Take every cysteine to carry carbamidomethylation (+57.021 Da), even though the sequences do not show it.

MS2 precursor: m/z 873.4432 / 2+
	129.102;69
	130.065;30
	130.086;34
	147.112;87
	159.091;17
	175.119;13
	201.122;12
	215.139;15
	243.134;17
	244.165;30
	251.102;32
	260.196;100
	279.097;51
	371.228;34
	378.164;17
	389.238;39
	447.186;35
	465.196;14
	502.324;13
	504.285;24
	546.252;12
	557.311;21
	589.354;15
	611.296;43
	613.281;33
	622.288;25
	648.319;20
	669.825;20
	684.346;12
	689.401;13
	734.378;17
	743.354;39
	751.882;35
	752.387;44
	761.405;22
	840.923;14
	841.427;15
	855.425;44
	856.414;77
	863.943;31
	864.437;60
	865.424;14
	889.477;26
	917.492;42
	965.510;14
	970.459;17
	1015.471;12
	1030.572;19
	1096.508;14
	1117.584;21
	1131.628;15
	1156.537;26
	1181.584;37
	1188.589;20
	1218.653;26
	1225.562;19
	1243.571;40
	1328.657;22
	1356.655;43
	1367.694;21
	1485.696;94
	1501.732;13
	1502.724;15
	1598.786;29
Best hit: NGNNQSTIGVITDIDGK
ID confidence: good
Modifications: none | Theoretical neutral mass: 1744.8592 Da | Error: +7.3 ppm | Explained intensity: 26% | Cleavages seen: 7 of 16
Interpreted peaks: y1 +K = 147.11; y6 = 648.32; y7 +I = 761.41; y9 +GV = 917.49; y10 +I = 1030.57; y11 +T = 1131.63; y12 +S = 1218.65; y1-18 = 129.10; y1-17 = 130.09; y11-18^2 = 557.31; b12-18 = 1181.58; parent-18^2 = 864.44; internal-TIGV = 371.23

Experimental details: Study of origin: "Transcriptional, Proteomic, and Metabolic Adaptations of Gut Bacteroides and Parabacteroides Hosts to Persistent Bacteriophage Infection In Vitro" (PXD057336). Proteins were digested with trypsin. For these measurements the instrument was Orbitrap Exploris 480 and fragmentation was done by HCD.